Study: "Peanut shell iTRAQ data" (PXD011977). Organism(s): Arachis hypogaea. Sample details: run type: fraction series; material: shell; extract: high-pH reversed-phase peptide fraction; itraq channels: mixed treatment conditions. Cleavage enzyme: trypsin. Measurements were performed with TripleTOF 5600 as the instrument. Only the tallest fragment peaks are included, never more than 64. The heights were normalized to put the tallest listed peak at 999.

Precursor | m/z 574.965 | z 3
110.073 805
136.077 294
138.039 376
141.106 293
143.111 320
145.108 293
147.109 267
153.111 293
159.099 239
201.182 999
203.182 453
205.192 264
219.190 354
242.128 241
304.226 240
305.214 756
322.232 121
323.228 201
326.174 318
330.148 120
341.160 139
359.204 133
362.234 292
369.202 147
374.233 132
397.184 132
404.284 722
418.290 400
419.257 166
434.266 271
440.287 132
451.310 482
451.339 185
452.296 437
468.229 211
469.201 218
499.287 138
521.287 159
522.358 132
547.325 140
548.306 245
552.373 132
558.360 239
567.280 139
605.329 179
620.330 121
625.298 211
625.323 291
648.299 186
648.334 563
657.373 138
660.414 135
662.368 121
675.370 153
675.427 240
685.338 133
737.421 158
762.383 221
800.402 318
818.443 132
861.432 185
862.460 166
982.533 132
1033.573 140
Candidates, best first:
* [iTRAQ8plex]-GGNDITVHWYTR (prob. 95%)
Chemical formula: C70[13C]7H115N22[15N]O22
Calculated monoisotopic mass: 1721.8792 Da
Share of listed intensity explained: 23%
Bond coverage: 6 of 11
Order not shown by the fragments: N3-D4, I5-T6, W9-R12
What each peak is:
mz,ion
625.298,y(4)
762.383,y(5) +H
861.432,y(6) +V
362.234,b(1) +[iTRAQ8plex]-G
419.257,b(2) +G
648.334,b(4) +ND
862.460,b(6) +IT
620.330,a(4)
110.073,immonium H
136.077,immonium Y
305.214,tag ion